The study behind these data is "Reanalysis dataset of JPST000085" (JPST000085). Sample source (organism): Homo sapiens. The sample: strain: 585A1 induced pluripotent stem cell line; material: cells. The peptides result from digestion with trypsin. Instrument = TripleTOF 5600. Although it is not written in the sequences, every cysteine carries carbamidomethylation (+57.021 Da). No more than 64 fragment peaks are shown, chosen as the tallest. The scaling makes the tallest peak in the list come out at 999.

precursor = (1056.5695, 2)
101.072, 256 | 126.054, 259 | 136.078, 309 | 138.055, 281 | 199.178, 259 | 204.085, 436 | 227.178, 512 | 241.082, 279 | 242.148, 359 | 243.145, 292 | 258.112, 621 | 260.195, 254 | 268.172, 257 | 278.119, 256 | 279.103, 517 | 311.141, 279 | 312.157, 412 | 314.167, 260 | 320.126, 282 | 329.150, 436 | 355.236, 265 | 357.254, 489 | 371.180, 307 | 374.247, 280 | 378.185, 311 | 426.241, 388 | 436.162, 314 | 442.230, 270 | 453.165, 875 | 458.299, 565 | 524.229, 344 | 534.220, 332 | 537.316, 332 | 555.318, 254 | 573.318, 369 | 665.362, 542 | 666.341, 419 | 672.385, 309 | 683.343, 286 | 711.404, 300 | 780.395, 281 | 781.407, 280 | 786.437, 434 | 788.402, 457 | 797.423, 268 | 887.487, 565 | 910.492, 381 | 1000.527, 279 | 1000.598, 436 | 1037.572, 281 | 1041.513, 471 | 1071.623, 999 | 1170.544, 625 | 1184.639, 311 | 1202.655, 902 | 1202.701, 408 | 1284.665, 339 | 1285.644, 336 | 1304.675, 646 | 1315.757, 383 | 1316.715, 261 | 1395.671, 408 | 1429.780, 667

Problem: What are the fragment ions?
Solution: y2 260.195 | y3 357.254 | y4 458.299 | y5 573.318 | y6 672.385 | y7 786.437 | y8 887.487 | y10 1071.623 | y11 1202.655 | y13 1429.780 | b2 227.178 | b3 355.236 | b5 555.318 | b7 797.423 | b8 910.492 | y11-H2O 1184.639 | b6-H2O 665.362 | b6-NH3 666.341 | b7-NH3 780.395 | a2 199.178 | internal QEA 329.150 | internal LQEA 442.230 | imm. Q 101.072

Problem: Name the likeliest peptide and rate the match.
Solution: ILQEAQNLMALTNVDTPLK
Confidence: 99%

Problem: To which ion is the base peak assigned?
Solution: For m/z 1071.623, the assignment is y10: the last 10 residues (ALTNVDTPLK), charge 1+.

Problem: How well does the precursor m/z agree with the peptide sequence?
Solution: That is an error of -2.5 ppm, since the calculated m/z is 1056.5721.